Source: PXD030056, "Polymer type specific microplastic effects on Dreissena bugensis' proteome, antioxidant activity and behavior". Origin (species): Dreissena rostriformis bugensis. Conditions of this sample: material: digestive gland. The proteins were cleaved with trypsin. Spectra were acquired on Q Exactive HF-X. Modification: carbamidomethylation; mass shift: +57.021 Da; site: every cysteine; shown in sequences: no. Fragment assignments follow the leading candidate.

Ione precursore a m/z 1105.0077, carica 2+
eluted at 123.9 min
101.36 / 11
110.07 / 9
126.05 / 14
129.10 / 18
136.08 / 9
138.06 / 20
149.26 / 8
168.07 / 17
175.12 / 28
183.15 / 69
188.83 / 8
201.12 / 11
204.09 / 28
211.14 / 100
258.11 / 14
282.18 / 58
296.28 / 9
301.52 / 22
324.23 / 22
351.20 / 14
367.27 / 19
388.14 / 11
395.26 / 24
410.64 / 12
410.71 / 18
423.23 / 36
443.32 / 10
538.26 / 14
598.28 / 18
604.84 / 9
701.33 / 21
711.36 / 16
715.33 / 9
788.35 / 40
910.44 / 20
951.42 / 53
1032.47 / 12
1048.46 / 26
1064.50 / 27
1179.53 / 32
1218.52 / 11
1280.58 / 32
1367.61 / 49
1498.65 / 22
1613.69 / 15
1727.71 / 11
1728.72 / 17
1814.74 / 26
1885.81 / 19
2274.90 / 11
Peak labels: 175.12 y1 +R, 423.23 y3 +FT, 538.26 y4 +D, 701.33 y5 +Y, 788.35 y6 +S, 951.42 y7 +Y, 1064.50 y8 +I, 1179.53 y9 +D, 1280.58 y10 +T, 1367.61 y11 +S, 1498.65 y12 +M, 1613.69 y13 +D, 1727.71 y14 +N, 1814.74 y15 +S, 1885.81 y16 +A, 1048.46 y18^2 +PI, 211.14 b2 +IP, 324.23 b3 +I, 395.26 b4 +A, 711.36 b7 +SND, 183.15 a2, 367.27 a4, 282.18 int(PIA), 388.14 int(ASND), 598.28 int(PIASND), 136.08 imm(Y), 1728.72 y14 iso1
Top hit: IPIASNDMSTDIYSYDFTR
Confidence in the match: near certain, 99%
Modified residues: none; Formula: C97H145N23O34S; Theoretical neutral mass: 2208.0045 Da; Mass error: -1.7 ppm; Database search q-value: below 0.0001; From protein: Glucosylceramidase (DPMN_085113, A0A9D3YG85); Stretches of unproven order: F17-T18